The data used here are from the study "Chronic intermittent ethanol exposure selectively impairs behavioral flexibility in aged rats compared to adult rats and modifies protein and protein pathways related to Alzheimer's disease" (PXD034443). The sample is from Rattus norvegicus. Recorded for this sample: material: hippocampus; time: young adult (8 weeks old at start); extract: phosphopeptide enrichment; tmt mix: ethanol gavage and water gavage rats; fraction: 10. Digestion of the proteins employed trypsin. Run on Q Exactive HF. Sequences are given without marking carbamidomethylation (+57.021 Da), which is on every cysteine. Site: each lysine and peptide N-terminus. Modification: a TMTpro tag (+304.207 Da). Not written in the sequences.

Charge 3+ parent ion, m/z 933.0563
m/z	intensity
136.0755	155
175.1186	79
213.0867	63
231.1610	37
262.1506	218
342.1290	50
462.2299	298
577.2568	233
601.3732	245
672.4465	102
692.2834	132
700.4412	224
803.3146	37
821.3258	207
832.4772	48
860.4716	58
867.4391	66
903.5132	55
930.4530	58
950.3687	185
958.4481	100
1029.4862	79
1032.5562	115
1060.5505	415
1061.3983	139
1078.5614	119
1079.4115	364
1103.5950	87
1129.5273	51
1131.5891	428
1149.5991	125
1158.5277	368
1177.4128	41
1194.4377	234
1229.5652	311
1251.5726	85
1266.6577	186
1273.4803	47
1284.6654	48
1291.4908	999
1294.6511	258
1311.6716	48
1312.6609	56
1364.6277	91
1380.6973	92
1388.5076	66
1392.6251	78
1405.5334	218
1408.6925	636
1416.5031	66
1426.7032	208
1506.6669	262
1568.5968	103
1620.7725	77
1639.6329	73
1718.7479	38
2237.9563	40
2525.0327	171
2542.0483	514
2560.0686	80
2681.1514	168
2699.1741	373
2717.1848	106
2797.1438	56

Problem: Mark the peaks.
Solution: 136.0755 (immonium Y), 175.1186 (y1), 213.0867 (internal PD), 231.1610 (b1^2), 262.1506 (y2), 342.1290 (internal PDE), 462.2299 (y4), 577.2568 (y5), 601.3732 (b3-H3PO4), 692.2834 (y6), 700.4412 (b4-H3PO4), 803.3146 (y7-H2O), 821.3258 (y7), 860.4716 (b5-H3PO4), 930.4530 (a5), 950.3687 (y8), 958.4481 (b5), 1029.4862 (b6), 1060.5505 (b7-H3PO4), 1061.3983 (y9-H2O), 1079.4115 (y9), 1131.5891 (b8-H3PO4), 1158.5277 (b7), 1177.4128 (y10-NH3), 1194.4377 (y10), 1229.5652 (b8), 1273.4803 (y11-H2O), 1291.4908 (y11), 1294.6511 (b9-H3PO4), 1364.6277 (a9), 1388.5076 (y12-NH3), 1392.6251 (b9), 1405.5334 (y12), 1408.6925 (b10-H3PO4), 1506.6669 (b10), 1568.5968 (y13), 1620.7725 (b12-H3PO4), 1639.6329 (y14), 1718.7479 (b12), 2237.9563 (b17-H3PO4), 2797.1438 (p)

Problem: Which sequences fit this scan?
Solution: RAS[+79.9663]VCAEAYNPDEEEDDAESR (prob. 0.99)

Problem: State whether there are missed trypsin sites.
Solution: Cleavage was missed after R1, for a total of 1.

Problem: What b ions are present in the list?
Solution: b1, b5, b6, b7, b8, b9, b10 and b12.

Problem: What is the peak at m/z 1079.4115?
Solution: The identity of the m/z 1079.4115 peak is y9: the last 9 residues (EEEDDAESR), charge 1+.